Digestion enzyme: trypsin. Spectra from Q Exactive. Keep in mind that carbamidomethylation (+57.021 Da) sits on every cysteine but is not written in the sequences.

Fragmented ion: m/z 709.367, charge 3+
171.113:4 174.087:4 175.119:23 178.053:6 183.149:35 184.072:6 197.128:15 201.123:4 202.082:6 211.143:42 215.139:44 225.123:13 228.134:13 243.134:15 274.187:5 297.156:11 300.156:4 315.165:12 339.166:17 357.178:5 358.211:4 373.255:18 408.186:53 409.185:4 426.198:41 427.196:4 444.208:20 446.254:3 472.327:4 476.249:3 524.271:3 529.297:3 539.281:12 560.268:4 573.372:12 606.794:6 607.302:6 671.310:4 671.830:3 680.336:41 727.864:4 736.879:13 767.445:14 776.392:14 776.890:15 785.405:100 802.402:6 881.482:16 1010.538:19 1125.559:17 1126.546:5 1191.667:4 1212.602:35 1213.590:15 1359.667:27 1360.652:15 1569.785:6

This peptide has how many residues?
The peptide has 19 residues.

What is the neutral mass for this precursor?
It is 2125.079 Da, since (m/z − 1.00728) × 3 gives that value.

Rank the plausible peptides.
EINSIPLFSDENGHTVVVR (prob. 0.99)

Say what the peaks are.
y1 (175.119) | y2 (274.187) | y3 (373.255) | y4 (472.327) | y5 (573.372) | y8 (881.482) | y9 (1010.538) | y10 (1125.559) | y11 (1212.602) | y11++ (606.794) | y12++ (680.336) | y13++ (736.879) | y14 (1569.785) | y14++ (785.405) | b2 (243.134) | b3 (357.178) | b4 (444.208) | y12-NH3++ (671.830) | y13-H2O++ (727.864) | y14-H2O++ (776.392) | y14-NH3++ (776.890) | b2-H2O (225.123) | b3-H2O (339.166) | b4-H2O (426.198) | b5-H2O (539.281) | a2 (215.139) | int. NS-CO (174.087) | int. IP-CO (183.149) | int. NS-H2O (184.072) | int. SI (201.123) | int. NS (202.082) | int. IP (211.143) | int. IN (228.134) | int. INS-H2O (297.156) | int. INS (315.165) | int. PLF (358.211) | int. PLFSD (560.268)

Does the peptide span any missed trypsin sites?
The peptide contains none.